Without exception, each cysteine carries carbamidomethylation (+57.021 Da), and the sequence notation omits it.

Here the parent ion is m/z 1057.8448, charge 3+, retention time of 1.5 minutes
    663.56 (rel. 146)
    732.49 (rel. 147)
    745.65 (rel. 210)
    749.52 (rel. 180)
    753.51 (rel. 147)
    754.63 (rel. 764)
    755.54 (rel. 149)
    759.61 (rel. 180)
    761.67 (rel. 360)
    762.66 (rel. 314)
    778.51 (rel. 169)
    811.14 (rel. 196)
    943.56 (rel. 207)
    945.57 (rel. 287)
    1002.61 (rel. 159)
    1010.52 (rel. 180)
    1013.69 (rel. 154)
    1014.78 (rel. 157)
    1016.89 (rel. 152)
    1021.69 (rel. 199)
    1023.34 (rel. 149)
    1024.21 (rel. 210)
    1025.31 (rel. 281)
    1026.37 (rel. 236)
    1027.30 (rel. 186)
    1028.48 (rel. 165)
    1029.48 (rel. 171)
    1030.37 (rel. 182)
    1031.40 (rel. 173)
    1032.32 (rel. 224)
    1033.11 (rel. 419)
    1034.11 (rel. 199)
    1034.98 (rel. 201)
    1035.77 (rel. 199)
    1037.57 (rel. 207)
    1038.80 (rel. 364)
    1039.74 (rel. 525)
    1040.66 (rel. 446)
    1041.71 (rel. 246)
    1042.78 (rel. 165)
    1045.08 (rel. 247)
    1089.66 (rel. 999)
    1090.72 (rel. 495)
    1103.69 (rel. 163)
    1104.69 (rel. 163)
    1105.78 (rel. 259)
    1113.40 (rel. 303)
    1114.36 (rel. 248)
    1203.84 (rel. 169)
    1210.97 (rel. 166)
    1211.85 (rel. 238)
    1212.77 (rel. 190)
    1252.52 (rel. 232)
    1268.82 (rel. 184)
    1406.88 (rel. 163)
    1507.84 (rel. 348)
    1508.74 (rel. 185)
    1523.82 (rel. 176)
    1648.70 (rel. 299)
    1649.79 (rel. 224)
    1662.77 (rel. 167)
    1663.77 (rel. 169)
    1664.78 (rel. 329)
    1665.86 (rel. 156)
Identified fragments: nothing assigned
Interpretation: no reliable match

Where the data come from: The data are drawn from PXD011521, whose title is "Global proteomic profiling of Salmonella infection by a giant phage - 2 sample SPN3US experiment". Proteolytic enzyme: trypsin. The instrument in this experiment was LTQ Orbitrap Velos. MS2 resolution: low (0.5 m/z tolerance).